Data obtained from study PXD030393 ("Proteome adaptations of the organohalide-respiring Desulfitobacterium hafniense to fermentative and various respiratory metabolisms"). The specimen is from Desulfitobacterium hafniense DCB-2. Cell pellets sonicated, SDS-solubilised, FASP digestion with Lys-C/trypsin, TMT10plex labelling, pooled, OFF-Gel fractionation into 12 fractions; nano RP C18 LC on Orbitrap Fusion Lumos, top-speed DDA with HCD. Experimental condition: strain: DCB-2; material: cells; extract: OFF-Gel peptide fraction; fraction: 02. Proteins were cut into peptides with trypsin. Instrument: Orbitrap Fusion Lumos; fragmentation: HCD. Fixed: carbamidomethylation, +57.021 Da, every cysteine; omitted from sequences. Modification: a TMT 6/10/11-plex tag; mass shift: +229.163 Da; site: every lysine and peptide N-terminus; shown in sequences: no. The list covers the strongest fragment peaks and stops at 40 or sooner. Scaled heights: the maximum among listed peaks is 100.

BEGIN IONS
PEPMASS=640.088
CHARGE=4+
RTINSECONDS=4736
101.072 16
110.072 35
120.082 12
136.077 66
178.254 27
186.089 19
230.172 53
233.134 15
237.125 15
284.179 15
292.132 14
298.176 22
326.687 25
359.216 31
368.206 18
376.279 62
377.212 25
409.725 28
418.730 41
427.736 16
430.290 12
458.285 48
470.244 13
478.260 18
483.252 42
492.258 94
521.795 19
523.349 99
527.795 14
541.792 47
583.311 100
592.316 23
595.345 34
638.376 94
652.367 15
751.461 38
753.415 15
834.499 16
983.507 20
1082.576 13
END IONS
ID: EVHGTTEVTYQGQM[+15.9949]IDFK, probability 0.99
Elemental formula: C107[13C]8H179N25[15N]2O36S | Calculated mass: 2556.2936 Da | Organism: Desulfitobacterium hafniense | Measured neutral mass: 2556.323 Da
Marked peaks: 101.072 is Imm-Q | 110.072 is Imm-H | 120.082 is Imm-F | 136.077 is Imm-Y | 186.089 is internal QG | 230.172 is whole tag | 292.132 is internal YQ | 298.176 is b_3^2 | 326.687 is b_4^2 | 359.216 is b_1 | 368.206 is b_5-H2O^2 | 376.279 is y_1 | 377.212 is b_5^2 | 418.730 is b_6-H2O^2 | 427.736 is b_6^2 | 430.290 is a_2 | 458.285 is b_2 | 483.252 is b_7-H2O^2 | 492.258 is b_7^2 | 523.349 is y_2 | 541.792 is b_8^2 | 583.311 is b_9-H2O^2 | 592.316 is b_9^2 | 595.345 is b_3 | 638.376 is y_3 | 652.367 is b_4 | 751.461 is y_4 | 753.415 is b_5 | 834.499 is y_5-CH4SO | 983.507 is b_7 | 1082.576 is b_8